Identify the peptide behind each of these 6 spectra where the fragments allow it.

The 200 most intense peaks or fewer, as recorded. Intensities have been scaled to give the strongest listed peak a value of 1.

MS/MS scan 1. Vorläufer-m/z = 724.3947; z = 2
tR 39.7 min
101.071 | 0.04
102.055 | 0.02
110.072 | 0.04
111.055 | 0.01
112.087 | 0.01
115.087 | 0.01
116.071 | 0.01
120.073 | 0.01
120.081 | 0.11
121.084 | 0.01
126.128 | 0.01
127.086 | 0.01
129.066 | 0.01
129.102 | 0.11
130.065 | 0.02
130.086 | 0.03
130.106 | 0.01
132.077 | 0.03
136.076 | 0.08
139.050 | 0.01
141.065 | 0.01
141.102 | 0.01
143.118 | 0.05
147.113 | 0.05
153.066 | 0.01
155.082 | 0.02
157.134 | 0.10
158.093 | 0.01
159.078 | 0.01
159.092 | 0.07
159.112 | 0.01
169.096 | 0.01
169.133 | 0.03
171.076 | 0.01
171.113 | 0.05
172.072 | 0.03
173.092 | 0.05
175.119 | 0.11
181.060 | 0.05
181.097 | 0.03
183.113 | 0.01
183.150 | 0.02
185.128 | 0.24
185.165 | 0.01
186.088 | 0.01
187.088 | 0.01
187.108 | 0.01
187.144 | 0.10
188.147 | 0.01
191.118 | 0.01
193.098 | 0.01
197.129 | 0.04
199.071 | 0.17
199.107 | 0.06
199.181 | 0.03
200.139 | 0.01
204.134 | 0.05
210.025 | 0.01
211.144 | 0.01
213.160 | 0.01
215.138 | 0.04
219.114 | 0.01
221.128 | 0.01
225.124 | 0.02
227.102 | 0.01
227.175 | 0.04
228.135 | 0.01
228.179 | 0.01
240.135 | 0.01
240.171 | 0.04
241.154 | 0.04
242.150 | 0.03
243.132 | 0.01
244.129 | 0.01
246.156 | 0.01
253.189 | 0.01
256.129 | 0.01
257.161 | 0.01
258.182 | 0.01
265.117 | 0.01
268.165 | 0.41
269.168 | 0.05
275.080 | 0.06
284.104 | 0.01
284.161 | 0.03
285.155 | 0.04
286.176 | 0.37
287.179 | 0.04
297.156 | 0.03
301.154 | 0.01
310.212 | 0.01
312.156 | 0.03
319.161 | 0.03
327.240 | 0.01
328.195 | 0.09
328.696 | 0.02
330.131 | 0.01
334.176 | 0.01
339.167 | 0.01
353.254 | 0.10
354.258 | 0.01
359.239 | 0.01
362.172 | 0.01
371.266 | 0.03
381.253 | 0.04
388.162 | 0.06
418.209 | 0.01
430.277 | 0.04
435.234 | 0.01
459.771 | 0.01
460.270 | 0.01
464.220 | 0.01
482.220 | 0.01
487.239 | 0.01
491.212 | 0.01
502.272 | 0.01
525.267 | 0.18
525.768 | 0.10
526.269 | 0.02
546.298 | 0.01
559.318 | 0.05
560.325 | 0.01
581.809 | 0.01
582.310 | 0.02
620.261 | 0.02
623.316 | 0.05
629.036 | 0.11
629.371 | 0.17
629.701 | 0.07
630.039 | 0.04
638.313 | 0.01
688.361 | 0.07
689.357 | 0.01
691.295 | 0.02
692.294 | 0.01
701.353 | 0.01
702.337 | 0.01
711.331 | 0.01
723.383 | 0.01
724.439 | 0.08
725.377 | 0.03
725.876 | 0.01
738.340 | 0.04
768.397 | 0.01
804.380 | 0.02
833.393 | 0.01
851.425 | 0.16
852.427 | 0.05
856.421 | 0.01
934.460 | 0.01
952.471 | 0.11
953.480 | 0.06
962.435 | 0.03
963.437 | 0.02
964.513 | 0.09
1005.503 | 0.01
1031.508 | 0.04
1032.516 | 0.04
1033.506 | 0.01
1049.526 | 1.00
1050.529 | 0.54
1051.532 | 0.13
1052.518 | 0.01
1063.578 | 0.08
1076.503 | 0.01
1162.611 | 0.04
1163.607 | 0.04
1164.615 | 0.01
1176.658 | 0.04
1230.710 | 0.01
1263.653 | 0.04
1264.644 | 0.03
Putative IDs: unknown

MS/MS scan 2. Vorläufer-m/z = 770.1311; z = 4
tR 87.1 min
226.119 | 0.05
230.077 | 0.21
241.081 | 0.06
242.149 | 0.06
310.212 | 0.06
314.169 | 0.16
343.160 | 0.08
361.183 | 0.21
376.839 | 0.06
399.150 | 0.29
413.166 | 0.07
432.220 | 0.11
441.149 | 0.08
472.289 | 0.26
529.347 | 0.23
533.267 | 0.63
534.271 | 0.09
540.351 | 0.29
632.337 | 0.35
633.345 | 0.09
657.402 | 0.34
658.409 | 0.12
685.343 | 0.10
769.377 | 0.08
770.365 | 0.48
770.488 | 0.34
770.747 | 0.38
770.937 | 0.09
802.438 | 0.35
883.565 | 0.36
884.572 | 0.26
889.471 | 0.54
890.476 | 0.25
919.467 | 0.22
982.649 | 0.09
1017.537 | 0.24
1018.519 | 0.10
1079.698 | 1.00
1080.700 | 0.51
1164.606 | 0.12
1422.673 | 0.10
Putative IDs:
1. AEIIEEAETEVAEIQEQFQSGLVTAGER with an M+1 precursor 0.90
What each peak is: 533.267 y5, 889.471 y9, 802.438 y8, 632.337 y6, 890.476 y9 M+1, 1017.537 y10, 361.183 y3, 314.169 b3, 1164.606 y11, 432.220 y4, 685.343 b6, 633.345 y6 M+1, 534.271 y5 M+1, 242.149 int. IQ

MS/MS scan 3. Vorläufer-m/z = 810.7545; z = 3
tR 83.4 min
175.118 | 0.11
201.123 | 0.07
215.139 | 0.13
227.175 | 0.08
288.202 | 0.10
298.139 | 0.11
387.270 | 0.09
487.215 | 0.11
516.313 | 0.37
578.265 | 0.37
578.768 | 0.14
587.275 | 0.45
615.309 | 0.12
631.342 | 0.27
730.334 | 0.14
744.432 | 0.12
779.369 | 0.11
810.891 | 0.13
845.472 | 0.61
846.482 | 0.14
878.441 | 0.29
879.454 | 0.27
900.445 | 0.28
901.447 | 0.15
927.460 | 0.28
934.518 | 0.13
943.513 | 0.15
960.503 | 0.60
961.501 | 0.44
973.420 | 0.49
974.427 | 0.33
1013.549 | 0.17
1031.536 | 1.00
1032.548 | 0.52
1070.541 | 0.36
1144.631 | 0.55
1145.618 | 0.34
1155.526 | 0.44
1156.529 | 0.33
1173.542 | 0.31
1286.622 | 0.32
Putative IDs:
1. VERDIDQ(deam)DVTLLADTLDEVLR with an M+1 precursor 0.75
2. VERDIDQDVTLLADTLDEVLR with an M+2 precursor 0.15
What each peak is under the best match: 1031.536 y9, 845.472 y7, 960.503 y8, 1144.631 y10, 1032.548 y9 M+1, 961.501 y8 M+1, 1155.526 b10-NH3, 578.265 b10-NH3^2, 516.313 y4, 1156.529 b10-NH3 M+1, 900.445 y16-NH3^2, 631.342 y5, 846.482 y7 M+1, 578.768 b10-NH3^2 M+1, 215.139 int. TL, 744.432 y6, 175.118 y1, 288.202 y2, 387.270 y3, 227.175 int. LL, 201.123 a2

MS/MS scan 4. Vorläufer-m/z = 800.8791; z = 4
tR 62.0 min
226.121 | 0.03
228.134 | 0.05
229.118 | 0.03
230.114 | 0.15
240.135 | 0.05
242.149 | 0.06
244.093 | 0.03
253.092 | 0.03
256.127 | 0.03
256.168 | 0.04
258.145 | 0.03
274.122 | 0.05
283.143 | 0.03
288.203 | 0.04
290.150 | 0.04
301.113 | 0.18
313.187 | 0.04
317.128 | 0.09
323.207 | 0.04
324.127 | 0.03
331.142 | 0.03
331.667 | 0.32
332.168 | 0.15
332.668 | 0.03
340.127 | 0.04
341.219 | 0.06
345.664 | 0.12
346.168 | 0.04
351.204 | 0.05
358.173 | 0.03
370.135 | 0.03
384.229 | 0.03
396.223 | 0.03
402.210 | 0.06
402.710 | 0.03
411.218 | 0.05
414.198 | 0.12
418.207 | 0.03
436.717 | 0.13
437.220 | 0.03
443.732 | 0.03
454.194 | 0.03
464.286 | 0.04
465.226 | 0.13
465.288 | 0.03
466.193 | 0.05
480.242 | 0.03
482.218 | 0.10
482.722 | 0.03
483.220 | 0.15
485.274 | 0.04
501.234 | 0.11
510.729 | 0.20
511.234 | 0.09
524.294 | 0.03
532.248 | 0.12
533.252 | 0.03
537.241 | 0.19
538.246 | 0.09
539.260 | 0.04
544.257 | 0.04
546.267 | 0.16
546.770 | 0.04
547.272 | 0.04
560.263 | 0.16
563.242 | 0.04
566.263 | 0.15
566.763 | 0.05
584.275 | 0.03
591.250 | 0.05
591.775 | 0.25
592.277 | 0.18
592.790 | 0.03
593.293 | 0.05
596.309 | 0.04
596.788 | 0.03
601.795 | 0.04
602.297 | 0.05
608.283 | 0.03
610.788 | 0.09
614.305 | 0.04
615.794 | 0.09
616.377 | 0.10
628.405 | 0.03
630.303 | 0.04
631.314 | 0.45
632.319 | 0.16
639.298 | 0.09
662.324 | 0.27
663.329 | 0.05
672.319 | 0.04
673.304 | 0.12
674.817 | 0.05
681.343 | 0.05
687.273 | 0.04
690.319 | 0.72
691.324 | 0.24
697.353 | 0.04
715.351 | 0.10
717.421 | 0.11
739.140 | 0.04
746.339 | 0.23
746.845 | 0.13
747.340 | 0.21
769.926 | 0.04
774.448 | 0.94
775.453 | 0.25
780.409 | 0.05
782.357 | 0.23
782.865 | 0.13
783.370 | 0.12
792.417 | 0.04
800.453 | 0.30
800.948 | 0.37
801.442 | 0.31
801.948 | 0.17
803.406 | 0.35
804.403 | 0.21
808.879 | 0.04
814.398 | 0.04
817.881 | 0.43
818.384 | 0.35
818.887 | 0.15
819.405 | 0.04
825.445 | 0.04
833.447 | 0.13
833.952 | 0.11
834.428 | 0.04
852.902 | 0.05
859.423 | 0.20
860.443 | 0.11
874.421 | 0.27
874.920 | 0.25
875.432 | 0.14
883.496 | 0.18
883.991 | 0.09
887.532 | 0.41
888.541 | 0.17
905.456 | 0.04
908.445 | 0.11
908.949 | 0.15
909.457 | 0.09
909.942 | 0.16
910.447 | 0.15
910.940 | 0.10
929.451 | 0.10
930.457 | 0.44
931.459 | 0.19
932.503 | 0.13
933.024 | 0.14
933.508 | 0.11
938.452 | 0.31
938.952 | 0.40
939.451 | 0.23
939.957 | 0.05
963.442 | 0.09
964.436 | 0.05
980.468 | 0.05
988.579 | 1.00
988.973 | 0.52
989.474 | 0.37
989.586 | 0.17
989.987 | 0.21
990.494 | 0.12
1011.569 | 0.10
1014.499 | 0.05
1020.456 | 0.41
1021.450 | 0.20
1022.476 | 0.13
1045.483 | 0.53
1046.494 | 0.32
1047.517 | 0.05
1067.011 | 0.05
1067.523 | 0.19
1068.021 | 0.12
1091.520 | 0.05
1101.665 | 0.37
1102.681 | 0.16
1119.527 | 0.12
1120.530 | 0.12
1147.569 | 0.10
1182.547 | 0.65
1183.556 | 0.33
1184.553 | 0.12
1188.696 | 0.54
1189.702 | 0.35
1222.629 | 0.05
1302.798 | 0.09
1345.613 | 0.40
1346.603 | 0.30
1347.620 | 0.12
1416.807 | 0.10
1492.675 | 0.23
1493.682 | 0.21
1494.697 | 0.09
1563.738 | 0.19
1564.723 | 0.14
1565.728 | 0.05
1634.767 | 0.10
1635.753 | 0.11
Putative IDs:
1. DSHPM(cam)AVLC(cam)GVTGALAAFYHDALDVNNER 0.30
2. DSH(cam)PMAVLC(cam)GVTGALAAFYHDALDVNNER 0.20
3. D(cam)SHPMAVLC(cam)GVTGALAAFYHDALDVNNER 0.10
4. (cam)-DSHPMAVLC(cam)GVTGALAAFYHDALDVNNER 0.10
What each peak is under the best match: 1182.547 y10, 1045.483 y9, 988.973 y18^2, 631.314 y5, 930.457 y8, 817.881 y14^2, 938.952 y17^2 M+1, 1345.613 y11, 989.474 y18^2 M+1, 818.384 y14^2 M+1, 1183.556 y10 M+1, 1046.494 y9 M+1, 938.452 y17^2, 874.421 y15^2, 874.920 y15^2 M+1, 591.775 y10^2, 782.357 y13^2, 1492.675 y12, 746.339 y6, 939.451 y17^2 M+2, 1493.682 y12 M+1, 747.340 y6 M+1, 859.423 y7, 931.459 y8 M+1, 1563.738 y13, 592.277 y10^2 M+1, 632.319 y5 M+1, 909.942 y16^2, 910.447 y16^2 M+1, 230.114 int. TGA, 818.887 y14^2 M+2, 782.865 y13^2 M+1, 1184.553 y10 M+2, 532.248 y4, 783.370 y13^2 M+2, 673.304 y11^2, 908.445 b8, 1634.767 y14, 929.451 y17-H2O^2, 1494.697 y12 M+2, 317.128 int. C(cam)GV, 242.149 int. GAL, 240.135 int. GVT-H2O, 939.957 y17^2 M+3, 980.468 y18-NH3^2, 1067.011 y20^2, 808.879 y14-H2O^2, 819.405 b16^2, 340.127 b3, 290.150 int. AAF, 313.187 int. GALA, 563.242 b10^2, 331.142 int. LC(cam)G, 258.145 int. GVT, 533.252 y4 M+1, 418.207 y3, 324.127 int. HDA

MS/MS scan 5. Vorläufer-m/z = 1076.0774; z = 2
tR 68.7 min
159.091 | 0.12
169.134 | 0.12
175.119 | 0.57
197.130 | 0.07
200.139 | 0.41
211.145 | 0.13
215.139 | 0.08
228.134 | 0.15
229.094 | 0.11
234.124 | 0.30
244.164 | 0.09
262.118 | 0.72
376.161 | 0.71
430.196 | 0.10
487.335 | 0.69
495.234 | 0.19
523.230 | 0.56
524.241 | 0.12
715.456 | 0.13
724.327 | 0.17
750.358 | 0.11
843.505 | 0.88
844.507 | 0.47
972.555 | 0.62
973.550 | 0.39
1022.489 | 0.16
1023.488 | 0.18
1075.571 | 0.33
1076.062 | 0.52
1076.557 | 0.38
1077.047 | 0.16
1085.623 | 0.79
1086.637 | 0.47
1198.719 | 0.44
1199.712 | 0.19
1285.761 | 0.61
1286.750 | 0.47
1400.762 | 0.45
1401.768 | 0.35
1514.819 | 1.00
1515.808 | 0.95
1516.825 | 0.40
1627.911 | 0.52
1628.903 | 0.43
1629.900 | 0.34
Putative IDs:
1. FNNFINDSLLQ(deam)GAIDALKR with an M+1 precursor 0.90
What each peak is: 1514.819 y14, 843.505 y8, 1085.623 y10, 262.118 b2, 376.161 b3, 487.335 y4, 972.555 y9, 1285.761 y12, 175.119 y1, 523.230 b4, 1627.911 y15, 844.507 y8 M+1, 1400.762 y13, 1198.719 y11, 1628.903 y15 M+1, 200.139 int. IN-CO, 973.550 y9 M+1, 1401.768 y13 M+1, 1629.900 y15 M+2, 1075.571 parent^2, 234.124 a2, 495.234 a4, 1199.712 y11 M+1, 228.134 int. IN, 715.456 y6, 750.358 b6, 229.094 int. NN, 430.196 int. INDS

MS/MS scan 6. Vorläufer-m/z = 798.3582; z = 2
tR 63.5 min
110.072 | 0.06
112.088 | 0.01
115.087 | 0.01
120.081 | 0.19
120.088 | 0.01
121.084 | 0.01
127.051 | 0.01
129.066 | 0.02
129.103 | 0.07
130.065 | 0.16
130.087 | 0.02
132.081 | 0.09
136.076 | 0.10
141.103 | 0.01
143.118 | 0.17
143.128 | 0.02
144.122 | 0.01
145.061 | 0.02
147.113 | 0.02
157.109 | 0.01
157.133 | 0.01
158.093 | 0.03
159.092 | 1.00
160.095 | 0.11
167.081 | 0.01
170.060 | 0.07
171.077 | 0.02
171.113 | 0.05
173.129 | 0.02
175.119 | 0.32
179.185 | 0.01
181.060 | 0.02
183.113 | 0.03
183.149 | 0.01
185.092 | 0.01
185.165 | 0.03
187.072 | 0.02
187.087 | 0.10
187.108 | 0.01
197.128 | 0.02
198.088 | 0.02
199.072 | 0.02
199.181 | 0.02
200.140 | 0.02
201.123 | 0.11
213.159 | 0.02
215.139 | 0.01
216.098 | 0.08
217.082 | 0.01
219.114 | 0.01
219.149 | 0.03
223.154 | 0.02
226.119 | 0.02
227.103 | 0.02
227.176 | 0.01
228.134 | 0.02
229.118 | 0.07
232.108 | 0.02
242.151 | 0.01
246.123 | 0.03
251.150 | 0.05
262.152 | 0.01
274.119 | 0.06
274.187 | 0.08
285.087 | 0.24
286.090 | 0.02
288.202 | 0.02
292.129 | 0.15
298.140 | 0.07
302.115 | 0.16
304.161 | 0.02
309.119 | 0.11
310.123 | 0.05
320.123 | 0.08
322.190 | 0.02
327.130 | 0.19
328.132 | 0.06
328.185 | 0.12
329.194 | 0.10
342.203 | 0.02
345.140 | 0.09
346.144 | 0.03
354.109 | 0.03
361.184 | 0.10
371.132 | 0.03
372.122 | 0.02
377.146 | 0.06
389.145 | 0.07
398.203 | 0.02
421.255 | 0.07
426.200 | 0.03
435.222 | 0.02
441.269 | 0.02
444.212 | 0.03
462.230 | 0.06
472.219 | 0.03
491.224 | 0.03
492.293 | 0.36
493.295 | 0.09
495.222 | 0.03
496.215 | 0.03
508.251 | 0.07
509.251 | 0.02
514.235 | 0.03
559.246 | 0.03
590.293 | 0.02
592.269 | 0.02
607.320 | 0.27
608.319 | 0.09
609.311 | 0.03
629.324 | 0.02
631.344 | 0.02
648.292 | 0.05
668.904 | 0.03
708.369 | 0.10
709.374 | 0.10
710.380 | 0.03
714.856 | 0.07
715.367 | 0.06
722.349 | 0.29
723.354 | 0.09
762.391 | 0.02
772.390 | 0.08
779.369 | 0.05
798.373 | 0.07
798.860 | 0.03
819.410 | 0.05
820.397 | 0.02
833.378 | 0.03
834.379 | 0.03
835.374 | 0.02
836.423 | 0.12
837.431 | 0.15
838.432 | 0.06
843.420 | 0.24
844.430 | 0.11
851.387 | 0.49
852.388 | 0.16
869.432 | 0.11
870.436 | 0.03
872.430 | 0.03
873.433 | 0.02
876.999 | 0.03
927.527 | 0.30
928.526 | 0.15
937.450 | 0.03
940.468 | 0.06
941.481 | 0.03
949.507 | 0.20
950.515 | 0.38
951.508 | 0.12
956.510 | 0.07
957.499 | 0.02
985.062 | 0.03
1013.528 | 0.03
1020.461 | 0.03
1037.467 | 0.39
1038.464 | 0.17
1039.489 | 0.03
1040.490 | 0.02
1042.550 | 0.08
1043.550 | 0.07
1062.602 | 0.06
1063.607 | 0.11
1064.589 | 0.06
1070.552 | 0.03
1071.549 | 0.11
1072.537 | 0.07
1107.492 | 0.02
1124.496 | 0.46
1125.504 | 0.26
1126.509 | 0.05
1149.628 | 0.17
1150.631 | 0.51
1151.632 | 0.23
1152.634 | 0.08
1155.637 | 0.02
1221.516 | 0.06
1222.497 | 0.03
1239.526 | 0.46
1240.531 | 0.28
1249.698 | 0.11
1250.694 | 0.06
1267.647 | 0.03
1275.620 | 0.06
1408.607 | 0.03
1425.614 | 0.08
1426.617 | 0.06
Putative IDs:
1. GLWDSWES(fo)DAFVR 0.90
What each peak is: 159.092 imm(W), 851.387 y7, 1239.526 y10, 1124.496 y9, 1037.467 y8, 492.293 y4, 175.119 y1, 722.349 y6, 1240.531 y10 M+1, 607.320 y5, 1125.504 y9 M+1, 120.081 imm(F), 1038.464 y8 M+1, 143.118 a2, 302.115 int. WD, 852.388 y7 M+1, 160.095 imm(W) M+1, 329.194 a3, 723.354 y6 M+1, 608.319 y5 M+1, 493.295 y4 M+1, 274.187 y2, 1425.614 y11, 389.145 int. WDS, 421.255 y3, 1221.516 y10-H2O, 1426.617 y11 M+1, 274.119 int. SW, 171.113 b2, 1126.509 y9 M+2, 1222.497 y10-NH3, 158.093 y1-NH3, 246.123 int. SW-CO, 472.219 b4, 426.200 y7^2, 559.246 b5, 371.132 int. WDS-H2O, 833.378 y7-H2O, 590.293 y5-NH3, 187.072 int. DA, 219.114 int. AF, 157.109 y1-H2O, 144.122 a2 M+1, 112.088 imm(R-NH3), 121.084 imm(F) M+1

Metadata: Digestion: trypsin. Instrument: Q Exactive HF; fragmentation: HCD.